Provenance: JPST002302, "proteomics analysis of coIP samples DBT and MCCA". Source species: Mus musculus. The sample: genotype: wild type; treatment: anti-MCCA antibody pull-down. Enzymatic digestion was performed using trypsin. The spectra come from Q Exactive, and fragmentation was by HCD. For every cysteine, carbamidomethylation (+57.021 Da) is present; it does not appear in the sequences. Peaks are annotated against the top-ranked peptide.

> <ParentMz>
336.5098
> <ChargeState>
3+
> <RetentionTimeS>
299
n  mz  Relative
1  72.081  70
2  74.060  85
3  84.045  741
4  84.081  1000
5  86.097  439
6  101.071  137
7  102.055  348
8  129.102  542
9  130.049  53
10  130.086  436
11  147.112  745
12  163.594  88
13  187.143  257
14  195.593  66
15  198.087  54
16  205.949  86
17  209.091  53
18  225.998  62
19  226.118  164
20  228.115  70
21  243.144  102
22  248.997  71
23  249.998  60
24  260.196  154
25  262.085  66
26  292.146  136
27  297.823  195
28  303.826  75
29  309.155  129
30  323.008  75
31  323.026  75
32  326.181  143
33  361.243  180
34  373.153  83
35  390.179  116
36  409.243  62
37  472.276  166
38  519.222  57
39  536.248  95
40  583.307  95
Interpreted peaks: {"147.112": "y(1)", "74.060": "y(1)^2", "260.196": "y(2)", "361.243": "y(3)", "243.144": "b(2)", "390.179": "b(3)", "195.593": "b(3)^2", "519.222": "b(4)", "129.102": "y(1)-H2O", "130.086": "y(1)-NH3", "472.276": "y(4)-NH3", "226.118": "b(2)-NH3", "326.181": "b(3)-CH4SO", "373.153": "b(3)-NH3", "84.045": "imm E-H2O", "84.081": "imm K-NH3", "86.097": "imm L/I", "101.071": "imm Q", "102.055": "imm E"}
Top hit: KNM(ox)EQTIK (high)
Modified residues: oxidation on M3
Molecular formula: C41H74N12O15S
Calculated monoisotopic mass: 1006.5117 Da
Intensity explained: 75%
Bonds covered: 6 of 7
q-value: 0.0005
Neutral mass: 1006.508 Da
Order taken from the database: K1-N2